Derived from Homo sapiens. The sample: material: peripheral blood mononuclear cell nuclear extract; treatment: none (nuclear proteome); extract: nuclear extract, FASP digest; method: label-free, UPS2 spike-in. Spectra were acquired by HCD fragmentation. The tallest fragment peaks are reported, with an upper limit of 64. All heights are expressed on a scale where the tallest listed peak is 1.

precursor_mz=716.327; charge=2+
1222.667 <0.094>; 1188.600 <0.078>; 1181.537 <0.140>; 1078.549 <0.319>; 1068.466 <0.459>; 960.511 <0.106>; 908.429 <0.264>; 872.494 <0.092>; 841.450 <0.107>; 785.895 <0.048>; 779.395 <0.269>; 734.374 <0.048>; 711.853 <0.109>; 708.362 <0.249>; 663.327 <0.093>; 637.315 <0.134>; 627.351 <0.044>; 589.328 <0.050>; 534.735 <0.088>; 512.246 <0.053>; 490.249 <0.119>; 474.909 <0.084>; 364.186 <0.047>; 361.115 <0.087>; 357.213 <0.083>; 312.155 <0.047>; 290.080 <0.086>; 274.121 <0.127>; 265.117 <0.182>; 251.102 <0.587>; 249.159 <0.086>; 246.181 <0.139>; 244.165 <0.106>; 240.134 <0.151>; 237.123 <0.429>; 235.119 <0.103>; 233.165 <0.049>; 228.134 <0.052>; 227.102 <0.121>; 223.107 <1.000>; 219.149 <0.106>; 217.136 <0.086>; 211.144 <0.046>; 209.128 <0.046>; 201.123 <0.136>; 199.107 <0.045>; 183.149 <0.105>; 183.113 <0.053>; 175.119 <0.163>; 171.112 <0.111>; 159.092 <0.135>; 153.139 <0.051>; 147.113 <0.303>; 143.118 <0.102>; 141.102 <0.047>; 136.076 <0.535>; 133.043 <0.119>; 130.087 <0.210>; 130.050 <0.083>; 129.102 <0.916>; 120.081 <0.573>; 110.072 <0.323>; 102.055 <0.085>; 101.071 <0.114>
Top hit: SYIC(cam)EAAFDEVK - 99%
Chemical formula: C63H94N14O22S | Matched intensity: 60% | Backbone bonds with an ion: 9 of 11 | Species: Homo sapiens | Precursor neutral mass: 1430.639 Da
Ions assigned: 147.113 y1 | 246.181 y2 | 490.249 y4 | 637.315 y5 | 708.362 y6 | 779.395 y7 | 908.429 y8 | 1068.466 y9 | 534.735 y9++ | 1181.537 y10 | 251.102 b2 | 364.186 b3 | 129.102 y1-H2O | 130.087 y1-NH3 | 357.213 y3-H2O | 223.107 a2 | 274.121 internal IC(cam) | 290.080 internal C(cam)E | 361.115 internal C(cam)EA | 102.055 immonium E | 120.081 immonium F | 133.043 immonium C(cam) | 136.076 immonium Y